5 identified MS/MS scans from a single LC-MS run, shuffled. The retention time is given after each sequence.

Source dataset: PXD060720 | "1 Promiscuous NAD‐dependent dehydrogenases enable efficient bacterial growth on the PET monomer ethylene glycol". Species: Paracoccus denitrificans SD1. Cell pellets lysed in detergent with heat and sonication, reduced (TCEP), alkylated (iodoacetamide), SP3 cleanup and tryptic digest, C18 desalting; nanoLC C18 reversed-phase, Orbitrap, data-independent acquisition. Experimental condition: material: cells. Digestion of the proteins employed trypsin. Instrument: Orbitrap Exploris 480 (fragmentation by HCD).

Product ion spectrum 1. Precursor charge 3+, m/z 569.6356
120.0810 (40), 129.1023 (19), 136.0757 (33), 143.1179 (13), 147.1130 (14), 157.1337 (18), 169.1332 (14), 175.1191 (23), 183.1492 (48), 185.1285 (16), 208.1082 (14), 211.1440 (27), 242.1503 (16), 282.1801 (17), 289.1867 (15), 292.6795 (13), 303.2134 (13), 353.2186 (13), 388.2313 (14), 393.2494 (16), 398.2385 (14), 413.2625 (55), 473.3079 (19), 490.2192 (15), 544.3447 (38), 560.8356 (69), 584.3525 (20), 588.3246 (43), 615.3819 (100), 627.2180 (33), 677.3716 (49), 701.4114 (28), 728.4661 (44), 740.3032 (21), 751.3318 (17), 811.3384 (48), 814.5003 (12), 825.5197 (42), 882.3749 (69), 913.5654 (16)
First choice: MNEHDIAAPLAAALAAK
Confidence in the match: 0.99
Runners-up: none in contention
Fragment assignments: y7 at 615.3819; b8 at 882.3749; y9²⁺ at 413.2625; b7 at 811.3384; PL-CO internal at 183.1492; y8 at 728.4661; y9 at 825.5197; y6 at 544.3447; b5 at 627.2180; PL internal at 211.1440; b6 at 740.3032; y5 at 473.3079; y1-H2O at 129.1023; IA-CO internal at 157.1337; APL internal at 282.1801; IA internal at 185.1285; b9²⁺ at 490.2192; y3 at 289.1867; y1 at 147.1130; IAAP internal at 353.2186
tR = 73.5 min

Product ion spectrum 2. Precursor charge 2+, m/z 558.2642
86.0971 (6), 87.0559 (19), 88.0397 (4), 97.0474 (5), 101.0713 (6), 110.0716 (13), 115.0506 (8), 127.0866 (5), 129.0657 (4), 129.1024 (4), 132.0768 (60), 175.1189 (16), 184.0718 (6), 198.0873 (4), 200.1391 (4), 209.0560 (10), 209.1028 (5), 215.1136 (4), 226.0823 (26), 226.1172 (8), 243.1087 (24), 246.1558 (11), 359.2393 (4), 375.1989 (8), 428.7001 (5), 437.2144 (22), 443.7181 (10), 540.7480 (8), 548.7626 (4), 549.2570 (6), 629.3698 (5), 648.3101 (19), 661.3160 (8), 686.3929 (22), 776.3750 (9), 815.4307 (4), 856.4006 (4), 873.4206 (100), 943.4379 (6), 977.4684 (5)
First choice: NQPQSWEAR
Confidence in the match: 0.99
Runners-up: none in contention
Fragment assignments: y7 at 873.4206; b2-NH3 at 226.0823; b2 at 243.1087; y7²⁺ at 437.2144; a1 at 87.0559; y5 at 648.3101; y1 at 175.1189; y2 at 246.1558; y6 at 776.3750; QP internal at 226.1172; y3 at 375.1989; imm. Q at 101.0713; p-H2O²⁺ at 549.2570; y7-NH3²⁺ at 428.7001; y7-NH3 at 856.4006; a2 at 215.1136
tR = 18.3 min

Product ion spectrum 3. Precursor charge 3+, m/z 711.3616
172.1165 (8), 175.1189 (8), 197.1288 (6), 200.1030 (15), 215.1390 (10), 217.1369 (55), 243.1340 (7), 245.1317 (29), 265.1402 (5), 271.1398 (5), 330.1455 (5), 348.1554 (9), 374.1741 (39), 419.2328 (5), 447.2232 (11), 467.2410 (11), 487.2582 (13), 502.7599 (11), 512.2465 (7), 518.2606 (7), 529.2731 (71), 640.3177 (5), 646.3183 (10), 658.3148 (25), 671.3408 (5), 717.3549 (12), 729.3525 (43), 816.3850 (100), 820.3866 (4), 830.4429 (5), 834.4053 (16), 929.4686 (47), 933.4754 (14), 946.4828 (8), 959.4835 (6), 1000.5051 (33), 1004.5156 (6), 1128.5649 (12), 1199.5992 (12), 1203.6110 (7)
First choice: MIELPSYVAQALSAEPQER
Confidence in the match: 0.99
Runners-up: none in contention
Fragment assignments: y7 at 816.3850; y4 at 529.2731; a2 at 217.1369; y8 at 929.4686; y6 at 729.3525; b3 at 374.1741; y9 at 1000.5051; b2 at 245.1317; y5 at 658.3148; b7 at 834.4053; AQ internal at 200.1030; b8 at 933.4754; b4 at 487.2582; y10 at 1128.5649; y11 at 1199.5992; PSYV internal at 447.2232; PSYVAQ internal at 646.3183; IE-CO internal at 215.1390; PSY internal at 348.1554; y1 at 175.1189; IE internal at 243.1340; y4-NH3 at 512.2465; PSYVA internal at 518.2606; b11 at 1203.6110; b9 at 1004.5156; AQA internal at 271.1398; PSY-H2O internal at 330.1455; b6 at 671.3408; y4²⁺ at 265.1402
tR = 95.8 min

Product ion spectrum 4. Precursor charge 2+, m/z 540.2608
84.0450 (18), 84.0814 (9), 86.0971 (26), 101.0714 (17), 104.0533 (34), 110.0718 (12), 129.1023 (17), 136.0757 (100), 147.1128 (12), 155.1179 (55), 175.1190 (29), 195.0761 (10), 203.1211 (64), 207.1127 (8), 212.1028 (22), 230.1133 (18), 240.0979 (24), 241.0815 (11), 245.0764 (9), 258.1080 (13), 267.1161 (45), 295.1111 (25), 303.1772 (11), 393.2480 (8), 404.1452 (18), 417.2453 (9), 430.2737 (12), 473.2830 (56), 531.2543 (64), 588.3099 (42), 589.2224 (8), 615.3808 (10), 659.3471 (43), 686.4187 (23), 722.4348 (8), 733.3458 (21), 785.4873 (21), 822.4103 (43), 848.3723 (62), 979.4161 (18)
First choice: QEYADGIQR
Confidence in the match: 0.99
Runners-up: none in contention
Fragment assignments: imm. Y at 136.0757; p-H2O²⁺ at 531.2543; y4 at 473.2830; y7 at 822.4103; y6 at 659.3471; y5 at 588.3099; y1 at 175.1190; imm. L/I at 86.0971; b2-H2O at 240.0979; b3-NH3 at 404.1452; imm. E-H2O at 84.0450; a2 at 230.1133; a1 at 101.0714; b2 at 258.1080; b2-NH3 at 241.0815; y2 at 303.1772; b5-H2O at 589.2224
Probably mixed in: VMDSNDIER (2+, m/z 539.74): y3 at 417.2453; y6 at 733.3458; y7 at 848.3723; y8 at 979.4161
tR = 17.8 min

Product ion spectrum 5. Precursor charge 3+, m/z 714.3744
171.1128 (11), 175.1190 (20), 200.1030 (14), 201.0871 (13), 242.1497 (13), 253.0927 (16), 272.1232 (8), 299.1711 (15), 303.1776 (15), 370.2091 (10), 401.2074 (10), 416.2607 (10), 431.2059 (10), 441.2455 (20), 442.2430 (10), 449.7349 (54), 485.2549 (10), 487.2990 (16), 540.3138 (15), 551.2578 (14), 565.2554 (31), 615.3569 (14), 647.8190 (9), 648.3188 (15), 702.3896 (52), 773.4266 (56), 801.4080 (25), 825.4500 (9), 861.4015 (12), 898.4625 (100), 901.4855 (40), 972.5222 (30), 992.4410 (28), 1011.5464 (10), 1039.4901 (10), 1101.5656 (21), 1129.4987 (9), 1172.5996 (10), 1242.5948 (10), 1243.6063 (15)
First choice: VAQAAVASAEAAEAQASQALQR
Confidence in the match: 0.90
Runners-up: none in contention
Fragment assignments: b10 at 898.4625; y7 at 773.4266; y6 at 702.3896; y8 at 901.4855; y9 at 972.5222; y10 at 1101.5656; y1 at 175.1190; b5 at 441.2455; y4 at 487.2990; b3 at 299.1711; y2 at 303.1776; b6 at 540.3138; AQ internal at 200.1030; y5 at 615.3569; AE internal at 201.0871; LQ internal at 242.1497; b2 at 171.1128; y3 at 416.2607; y11 at 1172.5996; b4 at 370.2091; y8-H2O²⁺ at 442.2430; AEA internal at 272.1232
Probably mixed in: DHMHLNLMHLPPESLAER (3+, m/z 714.02): b2 at 253.0927; y7 at 801.4080; b7 at 861.4015; b8 at 992.4410; y9 at 1011.5464; b9 at 1129.4987; b10 at 1242.5948
tR = 67.0 min